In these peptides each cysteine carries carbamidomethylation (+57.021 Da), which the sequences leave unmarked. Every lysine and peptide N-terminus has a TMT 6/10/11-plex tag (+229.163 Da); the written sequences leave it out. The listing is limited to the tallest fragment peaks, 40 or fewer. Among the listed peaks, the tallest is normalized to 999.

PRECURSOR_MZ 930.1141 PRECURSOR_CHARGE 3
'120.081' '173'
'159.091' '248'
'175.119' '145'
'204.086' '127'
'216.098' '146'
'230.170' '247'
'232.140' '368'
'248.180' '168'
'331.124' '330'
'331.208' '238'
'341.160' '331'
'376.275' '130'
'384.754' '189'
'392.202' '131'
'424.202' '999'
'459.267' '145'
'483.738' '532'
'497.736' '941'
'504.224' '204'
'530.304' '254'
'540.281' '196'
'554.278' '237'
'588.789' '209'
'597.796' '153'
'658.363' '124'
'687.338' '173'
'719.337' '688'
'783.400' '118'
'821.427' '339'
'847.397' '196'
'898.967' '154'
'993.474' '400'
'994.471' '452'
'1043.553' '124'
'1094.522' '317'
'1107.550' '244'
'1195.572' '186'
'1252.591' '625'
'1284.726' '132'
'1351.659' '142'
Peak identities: [(120.081, "imm(F)"), (175.119, "y1+"), (216.098, "int(SQ)"), (230.170, "whole tag"), (232.140, "y2+"), (331.124, "int(SQD)"), (331.208, "y3+"), (424.202, "b5++"), (459.267, "y4+"), (497.736, "b6++"), (530.304, "y5+"), (554.278, "b7++"), (588.789, "b8-H2O++"), (597.796, "b8++"), (658.363, "y6+"), (719.337, "b10++"), (783.400, "b5-CH4SO+"), (821.427, "y7+"), (847.397, "b5+"), (993.474, "y9+"), (994.471, "b6+"), (1043.553, "b7-CH4SO+"), (1094.522, "y10+"), (1107.550, "b7+"), (1195.572, "y11+"), (1252.591, "y12+"), (1351.659, "y13+")]
Leading candidate: M(+15.99)HFADFISQDVGTTGDYQAQVGR
Certainty: firm, 99%
Modified residues: oxidation on M1
Chemical formula: C118[13C]4H183N32[15N]O40S
Error: +2.8 ppm
Residues whose order the peaks leave open: M1-D5, Q9-D10, G15-D16

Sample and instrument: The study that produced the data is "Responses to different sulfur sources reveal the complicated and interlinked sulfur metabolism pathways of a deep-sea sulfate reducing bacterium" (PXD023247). Sample organism: Oceanidesulfovibrio marinus. The proteins were cleaved with trypsin. MS/MS on Q Exactive Plus, fragmentation by HCD.